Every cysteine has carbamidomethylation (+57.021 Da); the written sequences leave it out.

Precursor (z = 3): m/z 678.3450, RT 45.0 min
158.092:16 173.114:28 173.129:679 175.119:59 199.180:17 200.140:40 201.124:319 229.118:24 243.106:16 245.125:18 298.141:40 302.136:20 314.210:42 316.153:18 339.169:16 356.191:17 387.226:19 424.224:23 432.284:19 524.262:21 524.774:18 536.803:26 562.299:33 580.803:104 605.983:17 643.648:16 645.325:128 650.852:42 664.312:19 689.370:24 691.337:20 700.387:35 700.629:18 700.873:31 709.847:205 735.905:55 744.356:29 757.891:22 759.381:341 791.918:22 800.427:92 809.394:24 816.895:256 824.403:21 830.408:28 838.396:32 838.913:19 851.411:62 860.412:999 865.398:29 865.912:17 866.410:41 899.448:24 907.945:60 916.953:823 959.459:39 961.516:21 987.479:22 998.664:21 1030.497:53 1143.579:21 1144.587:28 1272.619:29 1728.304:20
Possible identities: {"SLLSDVEELAERETQASR": "99%"}
Modifications: none
Molecular formula: C83H141N25O34
Calculated mass: 2032.0073 Da
Error: +2.9 ppm
Intensity explained: 83%
Bonds covered: 12 of 17
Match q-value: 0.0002
Precursor neutral mass: 2032.013 Da
Ion assignments: y1 at 175.119; y5 at 562.299; y6 at 691.337; y7(2+) at 424.224; y9(2+) at 524.262; y10(2+) at 580.803; y11(2+) at 645.325; y12(2+) at 709.847; y13(2+) at 759.381; y14(2+) at 816.895; y15(2+) at 860.412; y16(2+) at 916.953; b2 at 201.124; b3 at 314.210; y1-NH3 at 158.092; y2-NH3 at 245.125; y7-NH3 at 830.408; y8-NH3 at 959.459; y9-NH3 at 1030.497; y10-NH3 at 1143.579; y11-NH3 at 1272.619; y15-H2O(2+) at 851.411; y16-H2O(2+) at 907.945; a2 at 173.129; internal VE at 229.118; internal LSD-H2O at 298.141; internal SDV at 302.136; internal LSD at 316.153; y10-NH3 M+1 at 1144.587

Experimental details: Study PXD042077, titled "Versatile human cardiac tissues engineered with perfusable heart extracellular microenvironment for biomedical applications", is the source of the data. The sample analysed here came from Sus scrofa domesticus. Digestion was done with trypsin. The instrument in this experiment was Q Exactive HF; ions were fragmented by HCD.